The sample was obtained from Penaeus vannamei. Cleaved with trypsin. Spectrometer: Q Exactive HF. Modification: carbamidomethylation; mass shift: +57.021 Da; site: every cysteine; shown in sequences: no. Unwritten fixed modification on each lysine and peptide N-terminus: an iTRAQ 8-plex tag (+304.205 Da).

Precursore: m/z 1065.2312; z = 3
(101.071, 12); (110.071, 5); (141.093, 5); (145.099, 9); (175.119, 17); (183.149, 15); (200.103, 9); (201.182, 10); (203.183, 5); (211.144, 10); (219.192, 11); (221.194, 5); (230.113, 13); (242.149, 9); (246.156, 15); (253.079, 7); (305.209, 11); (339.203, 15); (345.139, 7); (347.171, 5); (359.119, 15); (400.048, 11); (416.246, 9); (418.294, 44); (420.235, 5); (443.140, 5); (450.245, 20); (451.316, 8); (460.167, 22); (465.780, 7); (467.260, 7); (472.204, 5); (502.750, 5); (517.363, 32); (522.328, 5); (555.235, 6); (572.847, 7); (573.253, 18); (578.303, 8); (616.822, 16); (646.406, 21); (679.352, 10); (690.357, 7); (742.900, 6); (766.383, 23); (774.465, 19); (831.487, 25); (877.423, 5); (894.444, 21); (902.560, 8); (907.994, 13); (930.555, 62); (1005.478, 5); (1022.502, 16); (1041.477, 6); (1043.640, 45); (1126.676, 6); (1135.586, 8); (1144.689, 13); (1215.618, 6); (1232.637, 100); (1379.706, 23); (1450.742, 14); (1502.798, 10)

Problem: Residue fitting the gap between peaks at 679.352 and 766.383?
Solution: The gap equals 87.031 and corresponds to serine (S), which has a residue mass of 87.032.

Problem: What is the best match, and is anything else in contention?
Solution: LVEQGVLTQDDLQAFPLQQSTQGFAR
Conf.: 0.99

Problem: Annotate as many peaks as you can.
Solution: {"y1+": 175.119, "y2+": 246.156, "y4+": 450.245, "y5+": 578.303, "y6+": 679.352, "y7+": 766.383, "y8+": 894.444, "y9+": 1022.502, "y10+": 1135.586, "y11+": 1232.637, "y11++": 616.822, "y12+": 1379.706, "y12++": 690.357, "y13+": 1450.742, "b1+": 418.294, "b2+": 517.363, "b3+": 646.406, "b4+": 774.465, "b5+": 831.487, "b6+": 930.555, "b7+": 1043.640, "b8+": 1144.689, "b11+": 1502.798, "y8-NH3+": 877.423, "y9-NH3+": 1005.478, "y9-H2O++": 502.750, "y11-NH3+": 1215.618, "b8-H2O+": 1126.676, "a6+": 902.560, "PL-CO internal": 183.149, "QA internal": 200.103, "PL internal": 211.144, "TQ internal": 230.113, "LQ internal": 242.149, "PLQ internal": 339.203, "TQD internal": 345.139, "QAF internal": 347.171, "QDD internal": 359.119, "TQDD internal": 460.167, "PLQQ internal": 467.260, "QDDL internal": 472.204, "Q immonium": 101.071}

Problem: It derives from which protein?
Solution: Uncharacterized protein (C7M84_001778, A0A423TSV4), residues 138 to 163.

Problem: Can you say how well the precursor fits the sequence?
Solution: Calculated m/z 1065.2313 implies an error of -0.1 ppm.